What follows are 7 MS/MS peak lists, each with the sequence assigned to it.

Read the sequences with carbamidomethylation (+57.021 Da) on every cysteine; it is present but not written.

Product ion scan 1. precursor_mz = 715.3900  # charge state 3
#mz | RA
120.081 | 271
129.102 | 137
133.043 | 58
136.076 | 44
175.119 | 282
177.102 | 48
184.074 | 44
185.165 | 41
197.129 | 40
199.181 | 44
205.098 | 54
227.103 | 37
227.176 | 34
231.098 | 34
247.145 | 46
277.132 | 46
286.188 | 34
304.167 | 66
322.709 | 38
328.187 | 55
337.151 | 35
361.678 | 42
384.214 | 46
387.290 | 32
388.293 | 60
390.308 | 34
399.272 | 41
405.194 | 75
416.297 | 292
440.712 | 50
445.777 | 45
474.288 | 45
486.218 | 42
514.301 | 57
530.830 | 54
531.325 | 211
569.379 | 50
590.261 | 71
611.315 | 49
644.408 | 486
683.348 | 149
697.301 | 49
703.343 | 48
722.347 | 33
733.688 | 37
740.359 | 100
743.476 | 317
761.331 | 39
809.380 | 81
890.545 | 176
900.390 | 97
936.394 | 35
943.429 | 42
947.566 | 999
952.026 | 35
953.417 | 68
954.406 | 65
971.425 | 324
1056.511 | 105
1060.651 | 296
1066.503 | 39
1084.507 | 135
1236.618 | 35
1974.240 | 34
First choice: [Gln->pyro-Glu]-QVGNKTECALLGFVLDLKR [confident]
Molecular formula: C95H158N26O28S
Peak annotations: imm. F (120.081) | imm. C(cam) (133.043) | y1 (175.119) | internal-GF-CO (177.102) | internal-LL-CO (199.181) | internal-GF (205.098) | internal-LL (227.176) | internal-TE (231.098) | internal-FV (247.145) | y2-NH3 (286.188) | internal-GFV (304.167) | y5^2 (322.709) | internal-VLD (328.187) | b7-H2O^2 (361.678) | y3-NH3 (399.272) | y3 (416.297) | y7^2 (445.777) | y8^2 (474.288) | b9^2 (486.218) | y4-NH3 (514.301) | y9^2 (530.830) | y4 (531.325) | b6 (611.315) | y5 (644.408) | b7-H2O (722.347) | b7 (740.359) | y6 (743.476) | y7 (890.545) | b8 (900.390) | a9 (943.429) | y8 (947.566) | b9-H2O (953.417) | b9-NH3 (954.406) | b9 (971.425) | a10 (1056.511) | y9 (1060.651) | b10-H2O (1066.503) | b10 (1084.507)

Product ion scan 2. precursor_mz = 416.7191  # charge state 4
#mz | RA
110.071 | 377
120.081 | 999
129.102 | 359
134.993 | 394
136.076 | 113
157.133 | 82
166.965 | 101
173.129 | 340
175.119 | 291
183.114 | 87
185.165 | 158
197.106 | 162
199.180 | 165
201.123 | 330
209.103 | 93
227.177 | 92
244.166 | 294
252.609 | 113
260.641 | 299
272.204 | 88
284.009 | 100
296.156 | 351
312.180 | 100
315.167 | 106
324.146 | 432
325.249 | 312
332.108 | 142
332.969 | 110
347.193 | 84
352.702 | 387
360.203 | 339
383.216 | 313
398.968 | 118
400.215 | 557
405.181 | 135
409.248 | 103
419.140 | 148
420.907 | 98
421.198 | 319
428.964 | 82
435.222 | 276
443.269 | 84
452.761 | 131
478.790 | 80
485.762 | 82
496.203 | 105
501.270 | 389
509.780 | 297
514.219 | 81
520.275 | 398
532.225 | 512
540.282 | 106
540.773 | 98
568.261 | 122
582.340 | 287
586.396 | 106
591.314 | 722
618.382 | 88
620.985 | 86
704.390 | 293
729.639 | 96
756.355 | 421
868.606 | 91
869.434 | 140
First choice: LSTDDLNSLIAHAHR picked at isotope +1 [probable]
Molecular formula: C70H115N23O24
Peak annotations: imm. H (110.071) | a2 (173.129) | y1 (175.119) | b2-H2O (183.114) | internal-LI-CO (199.180) | b2 (201.123) | internal-AH (209.103) | internal-LI (227.177) | y4^2 (260.641) | y5^2 (296.156) | y2 (312.180) | internal-LNS (315.167) | internal-TDD (332.108) | y6^2 (352.702) | y3 (383.216) | y7^2 (409.248) | internal-STDD (419.140) | y8^2 (452.761) | y9-NH3^2 (501.270) | y9^2 (509.780) | b5-H2O (514.219) | y4 (520.275) | b5 (532.225) | y5 (591.314) | y6 (704.390)

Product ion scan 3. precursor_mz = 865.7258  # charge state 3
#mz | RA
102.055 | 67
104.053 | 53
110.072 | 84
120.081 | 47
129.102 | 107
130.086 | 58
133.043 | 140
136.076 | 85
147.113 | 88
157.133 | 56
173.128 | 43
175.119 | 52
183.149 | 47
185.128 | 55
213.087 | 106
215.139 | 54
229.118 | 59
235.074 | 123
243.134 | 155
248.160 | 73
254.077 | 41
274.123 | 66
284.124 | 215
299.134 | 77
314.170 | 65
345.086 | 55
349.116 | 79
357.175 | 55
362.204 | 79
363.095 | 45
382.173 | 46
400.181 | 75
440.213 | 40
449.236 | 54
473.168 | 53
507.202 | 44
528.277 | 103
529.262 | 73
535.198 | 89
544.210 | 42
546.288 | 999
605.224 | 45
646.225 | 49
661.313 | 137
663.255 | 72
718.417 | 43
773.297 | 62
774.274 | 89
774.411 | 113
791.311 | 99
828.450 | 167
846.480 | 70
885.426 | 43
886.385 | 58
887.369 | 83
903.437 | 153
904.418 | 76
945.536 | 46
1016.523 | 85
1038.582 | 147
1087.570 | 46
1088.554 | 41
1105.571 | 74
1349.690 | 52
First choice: M[Oxidation]SNWQGAIDSCLEALELDPSNTK [confident]
Molecular formula: C108H171N29O41S2
Peak annotations: imm. E (102.055) | imm. M (104.053) | y1-H2O (129.102) | y1-NH3 (130.086) | imm. C(cam) (133.043) | y1 (147.113) | internal-AI-CO (157.133) | internal-AI (185.128) | internal-DP (213.087) | internal-LE-CO (215.139) | internal-ID (229.118) | b2 (235.074) | internal-LE (243.134) | y2 (248.160) | internal-CL (274.123) | internal-PSN (299.134) | internal-LEA (314.170) | internal-DSC-H2O (345.086) | b3 (349.116) | internal-GAID (357.175) | y3 (362.204) | internal-DSC (363.095) | internal-PSNT (400.181) | y4 (449.236) | a4 (507.202) | y5-H2O (528.277) | y5-NH3 (529.262) | b4 (535.198) | y5 (546.288) | b5-NH3 (646.225) | y6 (661.313) | b5 (663.255) | b7-H2O (773.297) | b7-NH3 (774.274) | y7 (774.411) | b7 (791.311) | y8-H2O (885.426) | b8-H2O (886.385) | b8-NH3 (887.369) | y8 (903.437) | y9 (1016.523) | y10 (1087.570)

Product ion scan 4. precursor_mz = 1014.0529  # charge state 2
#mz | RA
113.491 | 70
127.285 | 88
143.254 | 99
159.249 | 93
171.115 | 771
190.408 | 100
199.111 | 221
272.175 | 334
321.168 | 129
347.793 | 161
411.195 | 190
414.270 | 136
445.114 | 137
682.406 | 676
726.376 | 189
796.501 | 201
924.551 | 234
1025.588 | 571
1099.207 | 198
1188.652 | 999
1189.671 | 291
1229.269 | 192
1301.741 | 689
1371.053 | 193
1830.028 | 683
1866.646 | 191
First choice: TPPTDTILYTELPNAKPR [probable]
Molecular formula: C91H147N23O29
Peak annotations: a2 (171.115) | b2 (199.111) | y2 (272.175) | internal-PPTD (411.195) | y6 (682.406) | b7 (726.376) | y9 (1025.588) | y10 (1188.652) | y11 (1301.741)

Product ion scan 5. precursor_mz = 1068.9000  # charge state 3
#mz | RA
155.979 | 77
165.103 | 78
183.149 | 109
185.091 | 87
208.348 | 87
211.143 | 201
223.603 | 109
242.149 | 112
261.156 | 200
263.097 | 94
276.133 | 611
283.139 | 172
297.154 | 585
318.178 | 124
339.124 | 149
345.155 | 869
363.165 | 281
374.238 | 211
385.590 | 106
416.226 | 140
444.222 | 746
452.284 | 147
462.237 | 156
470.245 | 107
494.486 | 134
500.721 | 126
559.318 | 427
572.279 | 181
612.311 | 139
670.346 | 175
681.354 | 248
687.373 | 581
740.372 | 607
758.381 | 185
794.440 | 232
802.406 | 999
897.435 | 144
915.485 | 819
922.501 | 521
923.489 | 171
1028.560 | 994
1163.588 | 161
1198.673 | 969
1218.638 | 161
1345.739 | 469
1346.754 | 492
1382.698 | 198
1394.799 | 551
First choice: [Carbamyl]-FQSIPAQSGQASPLLQYFGILLDQGQLNK [probable]
Molecular formula: C145H226N38O44
Peak annotations: y2 (261.156) | internal-PAQ (297.154) | internal-FGI (318.178) | y3 (374.238) | internal-PLLQ (452.284) | y5 (559.318) | y6-NH3 (670.346) | y6 (687.373) | y7 (802.406) | y8 (915.485) | y9 (1028.560) | y11 (1198.673) | y12 (1345.739) | y12 iso1 (1346.754)

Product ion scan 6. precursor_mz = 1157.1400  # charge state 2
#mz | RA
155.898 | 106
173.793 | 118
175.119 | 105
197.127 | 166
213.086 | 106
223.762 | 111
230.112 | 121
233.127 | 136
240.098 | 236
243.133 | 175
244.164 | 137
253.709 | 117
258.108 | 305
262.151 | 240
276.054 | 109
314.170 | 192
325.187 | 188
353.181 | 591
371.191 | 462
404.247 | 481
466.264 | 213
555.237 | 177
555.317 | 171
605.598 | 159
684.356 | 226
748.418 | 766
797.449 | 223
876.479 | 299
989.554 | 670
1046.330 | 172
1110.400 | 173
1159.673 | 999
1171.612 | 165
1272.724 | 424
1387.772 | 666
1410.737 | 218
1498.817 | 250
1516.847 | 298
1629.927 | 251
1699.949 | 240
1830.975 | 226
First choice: EQLLEALQDLGLLQSGSISGLK picked at isotope +1 [probable]
Molecular formula: C101H174N26O35
Peak annotations: a2 (230.112) | b2-H2O (240.098) | internal-LE (243.133) | b2 (258.108) | internal-LEA (314.170) | b3-H2O (353.181) | b3 (371.191) | y4 (404.247) | b4-H2O (466.264) | b6 (684.356) | y8 (748.418) | b7 (797.449) | y9 (876.479) | y10 (989.554) | y12 (1159.673) | y14 (1387.772) | y15-NH3 (1498.817) | y17 (1699.949)

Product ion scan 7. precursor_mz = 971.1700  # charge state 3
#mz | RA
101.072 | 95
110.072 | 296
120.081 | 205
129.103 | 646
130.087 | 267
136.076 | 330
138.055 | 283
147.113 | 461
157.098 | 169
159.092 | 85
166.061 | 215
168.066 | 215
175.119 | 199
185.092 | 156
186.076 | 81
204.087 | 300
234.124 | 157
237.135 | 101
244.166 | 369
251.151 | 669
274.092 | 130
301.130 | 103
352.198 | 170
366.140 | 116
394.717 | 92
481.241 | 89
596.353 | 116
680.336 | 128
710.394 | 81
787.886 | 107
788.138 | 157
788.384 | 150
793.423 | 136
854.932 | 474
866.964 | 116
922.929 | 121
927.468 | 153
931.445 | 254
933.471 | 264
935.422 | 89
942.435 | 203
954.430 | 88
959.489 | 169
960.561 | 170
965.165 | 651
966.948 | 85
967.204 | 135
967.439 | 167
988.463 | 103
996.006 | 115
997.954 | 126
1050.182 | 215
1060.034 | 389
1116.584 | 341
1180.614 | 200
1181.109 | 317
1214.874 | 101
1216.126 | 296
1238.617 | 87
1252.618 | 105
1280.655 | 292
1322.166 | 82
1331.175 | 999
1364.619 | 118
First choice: LHTEAQIQEEGTVVELTGRQSSEITR [probable]
Molecular formula: C121H203N37O46
Peak annotations: imm. Q (101.072) | imm. H (110.072) | y1 (175.119) | b2 (251.151) | b3 (352.198) | b4 (481.241) | b6 (680.336) | b7 (793.423) | y16^2 (866.964) | y25^3 (933.471) | y8-NH3 (959.489) | p-H2O^3 (965.165) | y18^2 (996.006) | y19^2 (1060.034) | y20^2 (1116.584) | y21^2 (1180.614) | y21^2 iso1 (1181.109) | y22^2 (1216.126) | y23^2 (1280.655) | y24-H2O^2 (1322.166) | y24^2 (1331.175)

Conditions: Material from Homo sapiens was analysed. The peptides come from proteins digested with trypsin. Peptide fragmentation: HCD.